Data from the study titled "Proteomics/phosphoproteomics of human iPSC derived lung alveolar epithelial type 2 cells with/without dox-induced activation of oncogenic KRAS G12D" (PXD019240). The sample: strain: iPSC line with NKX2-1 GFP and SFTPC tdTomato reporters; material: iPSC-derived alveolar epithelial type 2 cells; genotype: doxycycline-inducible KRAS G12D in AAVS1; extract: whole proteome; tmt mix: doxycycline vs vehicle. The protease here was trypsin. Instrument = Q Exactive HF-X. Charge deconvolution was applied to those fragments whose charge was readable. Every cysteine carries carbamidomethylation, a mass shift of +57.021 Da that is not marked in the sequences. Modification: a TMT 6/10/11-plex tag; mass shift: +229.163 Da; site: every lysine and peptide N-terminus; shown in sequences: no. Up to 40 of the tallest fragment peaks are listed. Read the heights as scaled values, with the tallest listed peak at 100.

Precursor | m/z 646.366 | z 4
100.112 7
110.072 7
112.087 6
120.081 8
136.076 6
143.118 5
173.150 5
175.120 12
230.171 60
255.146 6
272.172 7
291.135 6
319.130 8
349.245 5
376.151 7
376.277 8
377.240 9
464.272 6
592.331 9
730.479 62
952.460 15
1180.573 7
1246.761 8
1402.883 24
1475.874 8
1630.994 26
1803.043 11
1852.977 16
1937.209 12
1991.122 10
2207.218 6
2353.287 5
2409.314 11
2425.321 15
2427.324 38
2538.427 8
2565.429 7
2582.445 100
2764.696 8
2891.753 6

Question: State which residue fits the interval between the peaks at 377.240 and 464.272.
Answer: Here the gap is 87.032, a match for serine (S) with its residue mass of 87.032.

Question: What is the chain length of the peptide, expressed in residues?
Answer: 17 amino acid residues.

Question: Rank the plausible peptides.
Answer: FSQSTGDIDKVTDTKPR
Posterior probability: 0.99

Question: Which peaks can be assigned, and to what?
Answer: 112.09 R-NH3 immonium, 120.08 F immonium, 175.12 y1, 230.17 cleaved tag, 255.15 y2-NH3, 272.17 y2, 349.25 a1, 377.24 b1, 464.27 b2, 592.33 b3, 730.48 y4, 952.46 b7, 1180.57 b9, 1402.88 y8, 1630.99 y10, 1803.04 y12, 1852.98 b13, 1991.12 y14, 2582.45 prec